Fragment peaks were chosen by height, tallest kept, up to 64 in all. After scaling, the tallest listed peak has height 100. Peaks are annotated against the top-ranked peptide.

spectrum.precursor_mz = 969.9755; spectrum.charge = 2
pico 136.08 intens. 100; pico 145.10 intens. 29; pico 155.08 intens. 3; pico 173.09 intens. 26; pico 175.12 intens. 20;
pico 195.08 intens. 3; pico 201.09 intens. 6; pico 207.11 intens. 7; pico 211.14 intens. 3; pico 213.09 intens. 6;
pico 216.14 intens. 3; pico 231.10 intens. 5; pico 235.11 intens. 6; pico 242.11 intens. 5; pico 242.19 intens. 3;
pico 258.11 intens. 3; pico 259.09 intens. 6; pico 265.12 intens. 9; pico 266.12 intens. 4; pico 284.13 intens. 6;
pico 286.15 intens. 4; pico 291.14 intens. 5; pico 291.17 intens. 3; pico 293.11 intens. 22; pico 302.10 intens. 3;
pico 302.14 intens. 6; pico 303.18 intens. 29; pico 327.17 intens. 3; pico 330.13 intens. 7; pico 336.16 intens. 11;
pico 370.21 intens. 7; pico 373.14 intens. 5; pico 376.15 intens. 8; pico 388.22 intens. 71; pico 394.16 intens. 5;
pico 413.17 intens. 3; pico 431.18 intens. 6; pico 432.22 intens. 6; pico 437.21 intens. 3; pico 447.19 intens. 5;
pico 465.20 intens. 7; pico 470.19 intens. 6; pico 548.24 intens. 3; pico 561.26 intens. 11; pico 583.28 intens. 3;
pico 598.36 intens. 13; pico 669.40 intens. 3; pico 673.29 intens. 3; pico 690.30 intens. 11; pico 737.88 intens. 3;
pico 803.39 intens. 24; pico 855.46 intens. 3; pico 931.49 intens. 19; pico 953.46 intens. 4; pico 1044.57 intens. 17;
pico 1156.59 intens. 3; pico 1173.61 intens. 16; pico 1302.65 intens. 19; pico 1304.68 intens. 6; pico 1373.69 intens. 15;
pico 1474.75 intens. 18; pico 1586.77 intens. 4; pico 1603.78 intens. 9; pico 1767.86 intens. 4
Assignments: imm Y = 136.08, a2+ = 145.10, b2-H2O+ = 155.08, b2+ = 173.09, y1+ = 175.12, internal-AE = 201.09, internal-AY-CO = 207.11, internal-ET-H2O = 213.09, internal-ET = 231.10, internal-AY = 235.11, internal-LK = 242.19, internal-EQ = 258.11, internal-EE = 259.09, internal-YE-CO = 265.12, internal-ETA-H2O = 284.13, y2-NH3+ = 286.15, internal-YE = 293.11, internal-ETA = 302.14, y2+ = 303.18, internal-AEE = 330.13, b3+ = 336.16, internal-YET-H2O = 376.15, internal-YET = 394.16, internal-ETAE = 431.18, y3+ = 432.22, b4-H2O+ = 447.19, b4+ = 465.20, b5-H2O+ = 548.24, y4+ = 561.26, y5-NH3+ = 673.29, y5+ = 690.30, y12++ = 737.88, y6+ = 803.39, y7+ = 931.49, y8+ = 1044.57, y9-NH3+ = 1156.59, y9+ = 1173.61, y10+ = 1302.65, y11+ = 1373.69, y12+ = 1474.75, y13-NH3+ = 1586.77, y13+ = 1603.78
Interpretation: TAYETAEELKLEEEQR
Posterior probability: 0.99
PTMs: none | Matched intensity: 76% | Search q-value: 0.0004 | Protein match: Trichohyalin-plectin-homology domain-containing protein (CHLRE_02g073500v5, A0A2K3DZY8) | Position in protein: 258-273 | Precursor neutral mass: 1937.936 Da | Stretches of unproven order: T1-A2

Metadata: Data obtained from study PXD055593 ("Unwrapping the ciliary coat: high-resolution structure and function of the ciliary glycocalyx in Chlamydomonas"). The biological material was derived from Chlamydomonas reinhardtii. Digestion enzyme: trypsin. Acquisition: HCD on Q Exactive HF.